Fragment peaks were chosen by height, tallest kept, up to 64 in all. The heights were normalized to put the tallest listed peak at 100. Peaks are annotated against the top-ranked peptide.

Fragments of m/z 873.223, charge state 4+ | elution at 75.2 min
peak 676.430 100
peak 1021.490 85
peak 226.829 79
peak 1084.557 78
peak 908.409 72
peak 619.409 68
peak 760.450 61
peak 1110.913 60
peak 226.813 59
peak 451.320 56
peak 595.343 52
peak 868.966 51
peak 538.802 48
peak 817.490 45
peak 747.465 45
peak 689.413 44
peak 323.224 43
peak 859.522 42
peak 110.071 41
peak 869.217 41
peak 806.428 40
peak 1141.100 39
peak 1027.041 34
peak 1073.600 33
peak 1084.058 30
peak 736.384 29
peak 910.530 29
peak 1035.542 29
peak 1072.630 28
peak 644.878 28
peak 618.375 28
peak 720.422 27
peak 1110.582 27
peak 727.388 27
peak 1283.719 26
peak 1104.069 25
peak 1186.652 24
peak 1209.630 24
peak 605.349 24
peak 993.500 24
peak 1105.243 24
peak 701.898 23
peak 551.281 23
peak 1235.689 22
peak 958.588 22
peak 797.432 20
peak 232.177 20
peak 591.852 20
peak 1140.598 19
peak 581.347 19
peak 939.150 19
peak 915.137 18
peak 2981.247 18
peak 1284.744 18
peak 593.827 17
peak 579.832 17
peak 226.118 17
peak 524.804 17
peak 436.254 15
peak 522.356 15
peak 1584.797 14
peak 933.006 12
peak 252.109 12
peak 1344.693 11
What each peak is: 451.320: y1, 522.356: y2, 619.409: y3, 676.430: y4, 747.465: y5, 910.530: y6, 1073.600: y7, 1283.719: y9, 436.254: b1, 551.281: b2, 908.409: b6, 1021.490: b7, 1035.542: b13^2, 1104.069: b14^2, 736.384: b14^3, 806.428: b16^3, 915.137: b18^3, 993.500: a7, 868.966: precursor-17^4, 226.118: int. AGP, 110.071: Imm-H, 869.217: precursor-17^4 iso1
Possible identities:
- [TMTpro]-MDNGEGLPQYIK[TMTpro]DHPIYYAGPAK[TMTpro] - 0.99
Modifications: a TMTpro tag on the N-terminus, a TMTpro tag on K12 and a TMTpro tag on K23
Bonds covered: 13 of 22
Residues whose order the peaks leave open: N3-G6, P8-D13, P15-I16

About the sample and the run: Enzyme: trypsin. Note that the instrument was Orbitrap Fusion Lumos.